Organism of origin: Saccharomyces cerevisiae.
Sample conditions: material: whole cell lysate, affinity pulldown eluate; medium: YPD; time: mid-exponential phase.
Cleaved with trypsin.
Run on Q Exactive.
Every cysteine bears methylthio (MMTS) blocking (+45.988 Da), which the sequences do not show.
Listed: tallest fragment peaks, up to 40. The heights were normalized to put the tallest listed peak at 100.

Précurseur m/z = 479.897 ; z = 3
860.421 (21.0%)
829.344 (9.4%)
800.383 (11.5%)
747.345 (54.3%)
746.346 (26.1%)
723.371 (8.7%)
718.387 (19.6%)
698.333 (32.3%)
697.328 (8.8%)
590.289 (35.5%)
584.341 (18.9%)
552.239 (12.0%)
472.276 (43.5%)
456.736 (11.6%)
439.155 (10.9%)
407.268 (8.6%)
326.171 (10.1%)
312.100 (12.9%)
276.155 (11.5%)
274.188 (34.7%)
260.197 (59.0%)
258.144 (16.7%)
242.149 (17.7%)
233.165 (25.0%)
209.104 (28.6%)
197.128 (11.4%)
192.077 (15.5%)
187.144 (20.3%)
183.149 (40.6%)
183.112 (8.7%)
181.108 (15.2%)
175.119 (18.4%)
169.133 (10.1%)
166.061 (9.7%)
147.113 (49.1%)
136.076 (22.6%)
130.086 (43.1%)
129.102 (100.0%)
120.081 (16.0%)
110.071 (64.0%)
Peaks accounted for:
- y1, 147.113
- y2, 276.155
- y4, 472.276
- y6, 723.371
- b2, 209.104
- b4, 439.155
- b5, 552.239
- b7, 829.344
- y1-H2O, 129.102
- y1-NH3, 130.086
- y2-H2O, 258.144
- a2, 181.108
- internal PVE, 326.171
- imm. H, 110.071
- imm. Y, 136.076
ID: AHDDLYNHPVEK
Confidence: 99%
Modifications: none
Theoretical neutral mass: 1436.6684 Da
Intensity explained: 45%
Protein match: Growth regulation protein (WHI2, P12611)
Taxon: Saccharomyces cerevisiae
Order taken from the database: A1-H2, P9-V10